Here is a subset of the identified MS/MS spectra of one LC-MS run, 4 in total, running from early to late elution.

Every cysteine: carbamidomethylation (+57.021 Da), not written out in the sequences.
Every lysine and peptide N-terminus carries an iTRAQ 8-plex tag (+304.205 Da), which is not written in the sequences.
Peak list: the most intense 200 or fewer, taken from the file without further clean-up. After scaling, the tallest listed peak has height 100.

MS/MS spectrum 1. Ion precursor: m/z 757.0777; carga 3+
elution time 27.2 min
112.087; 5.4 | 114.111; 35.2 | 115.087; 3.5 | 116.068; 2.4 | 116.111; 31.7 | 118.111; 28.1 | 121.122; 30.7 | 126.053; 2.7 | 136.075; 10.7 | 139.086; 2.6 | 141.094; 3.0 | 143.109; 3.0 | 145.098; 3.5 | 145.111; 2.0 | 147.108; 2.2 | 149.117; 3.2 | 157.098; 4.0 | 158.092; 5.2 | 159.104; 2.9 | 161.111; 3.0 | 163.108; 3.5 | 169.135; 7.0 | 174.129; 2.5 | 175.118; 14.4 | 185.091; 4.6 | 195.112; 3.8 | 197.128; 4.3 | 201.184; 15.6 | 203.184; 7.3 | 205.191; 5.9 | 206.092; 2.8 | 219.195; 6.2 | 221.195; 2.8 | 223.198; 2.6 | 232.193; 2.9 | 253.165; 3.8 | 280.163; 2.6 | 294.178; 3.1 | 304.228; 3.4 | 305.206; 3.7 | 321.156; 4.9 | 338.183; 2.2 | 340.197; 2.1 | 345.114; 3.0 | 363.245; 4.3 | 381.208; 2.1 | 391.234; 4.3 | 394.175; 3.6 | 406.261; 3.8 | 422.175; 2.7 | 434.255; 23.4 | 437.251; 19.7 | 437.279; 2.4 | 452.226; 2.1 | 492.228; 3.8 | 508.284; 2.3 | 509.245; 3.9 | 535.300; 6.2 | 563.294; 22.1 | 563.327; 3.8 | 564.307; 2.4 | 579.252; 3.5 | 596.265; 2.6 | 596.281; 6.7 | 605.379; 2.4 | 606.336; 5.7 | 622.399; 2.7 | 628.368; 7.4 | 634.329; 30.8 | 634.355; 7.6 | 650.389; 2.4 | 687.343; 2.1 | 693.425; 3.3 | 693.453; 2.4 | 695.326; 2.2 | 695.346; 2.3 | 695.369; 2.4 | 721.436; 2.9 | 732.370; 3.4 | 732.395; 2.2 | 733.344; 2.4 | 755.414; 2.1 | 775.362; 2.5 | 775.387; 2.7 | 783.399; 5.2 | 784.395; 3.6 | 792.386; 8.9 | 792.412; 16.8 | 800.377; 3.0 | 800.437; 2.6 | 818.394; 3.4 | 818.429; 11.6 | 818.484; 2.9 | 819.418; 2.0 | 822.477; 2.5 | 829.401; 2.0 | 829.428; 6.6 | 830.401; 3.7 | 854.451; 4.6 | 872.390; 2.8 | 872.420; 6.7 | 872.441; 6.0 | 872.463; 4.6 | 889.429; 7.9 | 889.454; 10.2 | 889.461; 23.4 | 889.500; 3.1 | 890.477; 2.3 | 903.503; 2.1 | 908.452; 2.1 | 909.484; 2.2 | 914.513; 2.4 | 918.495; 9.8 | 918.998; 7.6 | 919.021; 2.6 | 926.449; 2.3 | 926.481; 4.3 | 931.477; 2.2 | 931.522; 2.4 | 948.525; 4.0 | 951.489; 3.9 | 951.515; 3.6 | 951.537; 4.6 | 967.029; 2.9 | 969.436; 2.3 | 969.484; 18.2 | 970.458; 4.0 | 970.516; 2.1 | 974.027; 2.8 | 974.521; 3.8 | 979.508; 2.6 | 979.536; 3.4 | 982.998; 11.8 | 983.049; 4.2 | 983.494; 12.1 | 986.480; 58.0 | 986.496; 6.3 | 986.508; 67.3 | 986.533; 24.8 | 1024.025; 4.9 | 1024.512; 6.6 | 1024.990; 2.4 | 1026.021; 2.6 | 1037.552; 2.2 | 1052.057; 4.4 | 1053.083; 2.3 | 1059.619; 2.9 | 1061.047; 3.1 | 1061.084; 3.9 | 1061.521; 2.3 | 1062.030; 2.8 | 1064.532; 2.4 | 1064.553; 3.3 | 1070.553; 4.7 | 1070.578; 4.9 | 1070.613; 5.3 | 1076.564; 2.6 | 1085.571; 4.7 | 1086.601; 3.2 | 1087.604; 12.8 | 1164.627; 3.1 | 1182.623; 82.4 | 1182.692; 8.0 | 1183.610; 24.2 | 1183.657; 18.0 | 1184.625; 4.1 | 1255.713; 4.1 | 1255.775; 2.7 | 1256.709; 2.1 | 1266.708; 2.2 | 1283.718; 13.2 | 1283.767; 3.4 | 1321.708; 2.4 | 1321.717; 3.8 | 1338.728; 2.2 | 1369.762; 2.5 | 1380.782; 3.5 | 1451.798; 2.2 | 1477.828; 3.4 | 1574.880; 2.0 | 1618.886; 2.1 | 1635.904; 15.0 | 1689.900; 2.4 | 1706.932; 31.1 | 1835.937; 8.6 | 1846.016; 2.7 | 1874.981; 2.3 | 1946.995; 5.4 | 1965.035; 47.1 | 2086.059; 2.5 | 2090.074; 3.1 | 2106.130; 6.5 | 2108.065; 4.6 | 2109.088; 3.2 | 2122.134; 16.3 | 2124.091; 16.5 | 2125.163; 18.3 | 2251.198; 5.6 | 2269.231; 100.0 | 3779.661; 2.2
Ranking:
#1 EEAPSLRPVPPPVSGGGYR: almost certain
Molecular formula: C94[13C]7H161N28[15N]O30; Share of listed intensity explained: 50%; Stretches of unproven order: P4-S5
Peaks accounted for: y1 (175.118), y2 (338.183), y4 (452.226), y5 (509.245), y6 (596.281), y7 (695.346), y8 (792.412), y9 (889.454), y10 (986.508), y11 (1085.571), y12 (1182.623), y13 (1338.728), y14 (1451.798), y16 (1635.904), y17 (1706.932), y18(2+) (918.495), b1 (434.255), b2 (563.294), b3 (634.329), b5 (818.429), b6 (931.522), b7 (1087.604), b9 (1283.718), b10 (1380.782), b11 (1477.828), b12 (1574.880), y1-17 (158.092), y2-17 (321.156), y5-17 (492.228), y6-17 (579.252), y8-17 (775.362), y9-17 (872.420), y10-17 (969.484), y12-18 (1164.627), y13-17 (1321.717), y16-17 (1618.886), y17-17 (1689.900), y18-18(2+) (909.484), b7-17 (1070.578), b9-17 (1266.708), a1 (406.261), a2 (535.300), a3 (606.336), a6 (903.503), precursor (2269.231), int. PS-28 (157.098), int. PV-28 (169.135), int. PS (185.091), int. PP (195.112), int. PV (197.128), int. PVP (294.178), int. PVPP (391.234), imm. R-17 (112.087), imm. Y (136.075), reporter ion (114.111), reporter ion (116.111), reporter ion (118.111), reporter ion (121.122), y18(2+) isotope (918.998)

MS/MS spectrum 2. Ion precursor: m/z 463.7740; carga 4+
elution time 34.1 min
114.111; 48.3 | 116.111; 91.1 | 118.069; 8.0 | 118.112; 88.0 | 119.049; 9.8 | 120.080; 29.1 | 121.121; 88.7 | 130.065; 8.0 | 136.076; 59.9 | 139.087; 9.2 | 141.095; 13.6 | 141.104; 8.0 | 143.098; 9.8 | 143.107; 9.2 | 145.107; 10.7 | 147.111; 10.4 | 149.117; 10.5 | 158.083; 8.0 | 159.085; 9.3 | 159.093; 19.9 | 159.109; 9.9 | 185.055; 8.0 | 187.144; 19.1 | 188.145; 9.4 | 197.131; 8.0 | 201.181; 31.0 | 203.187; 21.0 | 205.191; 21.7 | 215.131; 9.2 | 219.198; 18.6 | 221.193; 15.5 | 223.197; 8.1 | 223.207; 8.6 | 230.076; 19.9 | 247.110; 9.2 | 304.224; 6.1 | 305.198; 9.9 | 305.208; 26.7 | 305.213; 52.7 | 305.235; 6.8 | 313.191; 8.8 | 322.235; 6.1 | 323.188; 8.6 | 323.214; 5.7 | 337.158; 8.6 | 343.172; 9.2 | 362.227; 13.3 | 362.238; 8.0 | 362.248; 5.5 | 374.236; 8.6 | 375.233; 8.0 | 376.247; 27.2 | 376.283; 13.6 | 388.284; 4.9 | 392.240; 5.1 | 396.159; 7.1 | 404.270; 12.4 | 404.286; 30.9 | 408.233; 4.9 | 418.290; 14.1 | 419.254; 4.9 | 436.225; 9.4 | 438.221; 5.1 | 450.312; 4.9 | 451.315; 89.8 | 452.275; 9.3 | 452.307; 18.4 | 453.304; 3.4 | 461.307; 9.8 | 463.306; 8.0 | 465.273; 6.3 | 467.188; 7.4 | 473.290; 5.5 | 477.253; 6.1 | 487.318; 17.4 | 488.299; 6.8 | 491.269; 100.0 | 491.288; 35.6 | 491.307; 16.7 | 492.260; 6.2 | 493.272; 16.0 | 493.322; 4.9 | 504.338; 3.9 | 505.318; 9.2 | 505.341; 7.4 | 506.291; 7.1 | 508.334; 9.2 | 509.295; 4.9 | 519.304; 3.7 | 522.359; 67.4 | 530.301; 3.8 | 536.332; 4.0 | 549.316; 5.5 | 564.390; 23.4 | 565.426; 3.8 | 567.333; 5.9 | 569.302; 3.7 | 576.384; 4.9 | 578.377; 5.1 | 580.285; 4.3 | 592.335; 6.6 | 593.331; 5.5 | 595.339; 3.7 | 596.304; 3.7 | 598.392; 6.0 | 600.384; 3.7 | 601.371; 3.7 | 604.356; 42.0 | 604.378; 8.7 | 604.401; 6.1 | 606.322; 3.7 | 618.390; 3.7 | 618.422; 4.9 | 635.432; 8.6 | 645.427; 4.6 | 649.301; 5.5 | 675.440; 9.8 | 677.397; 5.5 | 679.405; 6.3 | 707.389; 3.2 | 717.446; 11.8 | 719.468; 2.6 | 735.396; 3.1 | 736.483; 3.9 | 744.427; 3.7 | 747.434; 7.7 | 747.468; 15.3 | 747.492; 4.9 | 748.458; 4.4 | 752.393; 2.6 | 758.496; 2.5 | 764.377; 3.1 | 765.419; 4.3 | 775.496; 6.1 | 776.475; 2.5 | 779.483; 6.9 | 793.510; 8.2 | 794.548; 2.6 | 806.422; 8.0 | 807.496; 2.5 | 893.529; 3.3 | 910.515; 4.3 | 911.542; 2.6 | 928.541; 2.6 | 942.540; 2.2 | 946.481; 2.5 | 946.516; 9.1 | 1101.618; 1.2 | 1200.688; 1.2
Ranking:
#1 VTIEYYSQLK: highly likely
Molecular formula: C72[13C]14H138N18[15N]2O24; Share of listed intensity explained: 32%; Stretches of unproven order: T2-I3, S7-L9
Peaks accounted for: y1 (451.315), y4 (779.483), y5 (942.540), b1 (404.286), b3 (618.422), b4 (747.468), b5 (910.515), y3-17 (675.440), b2-18 (487.318), a1 (376.283), imm. Y (136.076), whole tag (305.213), reporter ion (114.111), reporter ion (116.111), reporter ion (118.112), reporter ion (121.121)

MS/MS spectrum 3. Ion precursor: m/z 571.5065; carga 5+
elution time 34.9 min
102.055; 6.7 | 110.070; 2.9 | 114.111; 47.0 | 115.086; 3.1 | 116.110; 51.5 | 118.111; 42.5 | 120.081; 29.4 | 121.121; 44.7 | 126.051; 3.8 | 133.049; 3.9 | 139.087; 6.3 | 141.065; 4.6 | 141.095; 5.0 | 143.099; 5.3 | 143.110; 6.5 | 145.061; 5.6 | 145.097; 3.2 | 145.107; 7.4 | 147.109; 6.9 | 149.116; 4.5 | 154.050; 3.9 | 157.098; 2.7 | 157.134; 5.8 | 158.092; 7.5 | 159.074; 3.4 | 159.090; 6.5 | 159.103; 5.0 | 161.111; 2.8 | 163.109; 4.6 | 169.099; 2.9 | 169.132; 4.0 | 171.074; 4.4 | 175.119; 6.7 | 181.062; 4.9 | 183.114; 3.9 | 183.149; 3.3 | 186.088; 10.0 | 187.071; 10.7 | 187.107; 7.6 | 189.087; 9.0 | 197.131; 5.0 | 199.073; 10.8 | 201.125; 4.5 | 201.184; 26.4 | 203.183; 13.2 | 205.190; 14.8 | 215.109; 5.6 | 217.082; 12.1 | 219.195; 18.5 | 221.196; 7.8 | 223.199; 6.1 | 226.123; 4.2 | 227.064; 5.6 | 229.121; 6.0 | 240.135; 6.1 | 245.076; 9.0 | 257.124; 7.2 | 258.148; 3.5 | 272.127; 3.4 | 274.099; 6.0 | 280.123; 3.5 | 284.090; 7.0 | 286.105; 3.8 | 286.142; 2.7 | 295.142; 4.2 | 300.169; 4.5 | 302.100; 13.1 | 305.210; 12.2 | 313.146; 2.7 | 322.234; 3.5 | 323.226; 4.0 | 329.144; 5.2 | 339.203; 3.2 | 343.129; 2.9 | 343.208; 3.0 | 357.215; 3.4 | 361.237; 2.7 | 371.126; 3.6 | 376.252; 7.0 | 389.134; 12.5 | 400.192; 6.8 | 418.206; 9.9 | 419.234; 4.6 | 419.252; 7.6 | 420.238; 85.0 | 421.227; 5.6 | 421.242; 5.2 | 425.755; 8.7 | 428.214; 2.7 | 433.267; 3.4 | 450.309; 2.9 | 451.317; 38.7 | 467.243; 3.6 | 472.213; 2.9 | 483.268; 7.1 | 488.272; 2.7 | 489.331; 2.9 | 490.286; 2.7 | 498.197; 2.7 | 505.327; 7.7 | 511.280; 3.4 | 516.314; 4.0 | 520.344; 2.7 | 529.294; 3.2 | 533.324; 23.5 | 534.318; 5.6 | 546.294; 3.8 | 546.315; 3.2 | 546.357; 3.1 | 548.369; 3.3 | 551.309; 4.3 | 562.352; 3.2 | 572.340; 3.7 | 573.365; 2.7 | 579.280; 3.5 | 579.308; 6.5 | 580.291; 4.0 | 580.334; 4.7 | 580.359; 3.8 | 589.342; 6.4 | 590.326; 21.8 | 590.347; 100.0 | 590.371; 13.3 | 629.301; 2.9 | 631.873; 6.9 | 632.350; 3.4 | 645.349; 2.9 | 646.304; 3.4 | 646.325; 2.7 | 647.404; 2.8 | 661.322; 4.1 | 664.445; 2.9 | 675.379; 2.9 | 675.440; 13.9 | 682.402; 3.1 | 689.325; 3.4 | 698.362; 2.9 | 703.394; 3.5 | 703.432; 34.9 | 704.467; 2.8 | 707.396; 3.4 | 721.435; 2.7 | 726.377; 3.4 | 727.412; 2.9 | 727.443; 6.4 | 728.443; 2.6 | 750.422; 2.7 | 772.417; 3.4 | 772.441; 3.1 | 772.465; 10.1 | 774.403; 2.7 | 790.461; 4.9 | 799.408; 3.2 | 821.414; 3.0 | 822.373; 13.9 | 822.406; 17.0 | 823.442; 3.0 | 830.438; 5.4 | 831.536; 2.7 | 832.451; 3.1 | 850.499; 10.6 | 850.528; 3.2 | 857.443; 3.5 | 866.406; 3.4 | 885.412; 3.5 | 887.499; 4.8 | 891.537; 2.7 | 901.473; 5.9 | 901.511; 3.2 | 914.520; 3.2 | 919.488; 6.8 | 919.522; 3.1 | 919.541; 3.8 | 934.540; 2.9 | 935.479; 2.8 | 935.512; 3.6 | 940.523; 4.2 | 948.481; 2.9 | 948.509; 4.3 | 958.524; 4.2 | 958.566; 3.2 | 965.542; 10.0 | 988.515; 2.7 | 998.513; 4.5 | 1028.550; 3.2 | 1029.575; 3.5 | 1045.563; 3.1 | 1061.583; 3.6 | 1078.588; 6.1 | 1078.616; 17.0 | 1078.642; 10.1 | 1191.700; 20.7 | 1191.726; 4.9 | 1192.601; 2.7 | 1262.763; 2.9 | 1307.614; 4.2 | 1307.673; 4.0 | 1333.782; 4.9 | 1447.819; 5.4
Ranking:
#1 DLGLSESGEDVNAAILDEGGRK: almost certain
Molecular formula: C106[13C]14H201N33[15N]2O44; Share of listed intensity explained: 51%; Stretches of unproven order: S7-E9, G20-R21
Peaks accounted for: y1 (451.317), y3 (664.445), y4(2+) (361.237), y5 (850.499), y5(2+) (425.755), y6 (965.542), y6(2+) (483.268), y7 (1078.616), y8 (1191.700), y9(2+) (631.873), y10 (1333.782), y11 (1447.819), y20(3+) (774.403), b1 (420.238), b2 (533.324), b3 (590.347), b4 (703.432), b5 (790.461), b6 (919.488), b9 (1192.601), b10 (1307.614), y3-17 (647.404), y6-17 (948.509), y7-17 (1061.583), b5-18 (772.465), b6-18 (901.511), b7-18 (988.515), b8-18 (1045.563), a2 (505.327), a3 (562.352), int. SG (145.061), int. NA-28 (158.092), int. LS-18 (183.114), int. NA (186.088), int. GE (187.071), int. SE-28 (189.087), int. SE-18 (199.073), int. LS (201.125), int. SE (217.082), int. ED-18 (227.064), int. ED (245.076), int. NAA (257.124), int. GED-18 (284.090), int. GED (302.100), int. DVN (329.144), int. EGGR (400.192), imm. E (102.055), whole tag (305.210), reporter ion (114.111), reporter ion (116.110), reporter ion (118.111), reporter ion (121.121), b1 isotope (421.242)

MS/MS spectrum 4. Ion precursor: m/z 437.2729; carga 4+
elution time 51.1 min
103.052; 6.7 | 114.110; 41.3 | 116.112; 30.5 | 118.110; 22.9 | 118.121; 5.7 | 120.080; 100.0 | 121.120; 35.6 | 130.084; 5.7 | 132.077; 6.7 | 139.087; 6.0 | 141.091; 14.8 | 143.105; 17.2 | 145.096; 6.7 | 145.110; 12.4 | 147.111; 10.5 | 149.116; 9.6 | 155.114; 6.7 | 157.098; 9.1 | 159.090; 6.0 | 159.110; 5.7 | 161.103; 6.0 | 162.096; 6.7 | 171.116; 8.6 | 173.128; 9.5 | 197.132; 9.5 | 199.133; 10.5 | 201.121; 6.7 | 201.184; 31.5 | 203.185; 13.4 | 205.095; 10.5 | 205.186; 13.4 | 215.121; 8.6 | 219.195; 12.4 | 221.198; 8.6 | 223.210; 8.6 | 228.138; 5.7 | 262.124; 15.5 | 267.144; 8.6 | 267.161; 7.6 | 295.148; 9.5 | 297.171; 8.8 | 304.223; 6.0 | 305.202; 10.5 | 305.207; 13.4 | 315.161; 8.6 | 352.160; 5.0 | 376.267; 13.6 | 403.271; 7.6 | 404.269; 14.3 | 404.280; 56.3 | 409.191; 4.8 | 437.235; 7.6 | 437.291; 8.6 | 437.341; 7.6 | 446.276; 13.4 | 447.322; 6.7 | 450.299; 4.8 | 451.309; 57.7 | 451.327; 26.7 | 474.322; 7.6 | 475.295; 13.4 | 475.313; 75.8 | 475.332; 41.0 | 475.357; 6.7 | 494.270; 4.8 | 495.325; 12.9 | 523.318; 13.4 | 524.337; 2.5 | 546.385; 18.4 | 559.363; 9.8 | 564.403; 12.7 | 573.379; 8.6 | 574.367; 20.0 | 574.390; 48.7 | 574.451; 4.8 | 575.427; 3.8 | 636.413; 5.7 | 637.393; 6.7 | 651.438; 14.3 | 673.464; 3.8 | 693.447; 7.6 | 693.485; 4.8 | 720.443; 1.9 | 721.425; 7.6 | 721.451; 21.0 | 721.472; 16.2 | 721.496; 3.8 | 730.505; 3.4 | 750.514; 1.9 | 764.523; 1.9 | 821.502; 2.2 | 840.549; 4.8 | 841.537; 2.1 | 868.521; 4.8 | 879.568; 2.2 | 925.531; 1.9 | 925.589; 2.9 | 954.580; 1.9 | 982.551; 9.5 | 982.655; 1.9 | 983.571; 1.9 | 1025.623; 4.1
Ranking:
#1 VAVFFGGLSIK: almost certain
Molecular formula: C70[13C]14H136N18[15N]2O19; Share of listed intensity explained: 34%; Stretches of unproven order: none
Peaks accounted for: y1 (451.327), y2 (564.403), y3 (651.438), y4 (764.523), y7 (1025.623), b1 (404.280), b2 (475.313), b3 (574.390), b4 (721.451), b5 (868.521), b6 (925.531), b7 (982.551), a2 (447.322), a3 (546.385), reporter ion (114.110), reporter ion (116.112), reporter ion (118.110), reporter ion (118.121), reporter ion (121.120)

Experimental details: Sampled organism(s): Felis catus. Conditions of this sample: time: 7 days post-infection. Protease used: trypsin. Source instrument: TripleTOF 5600.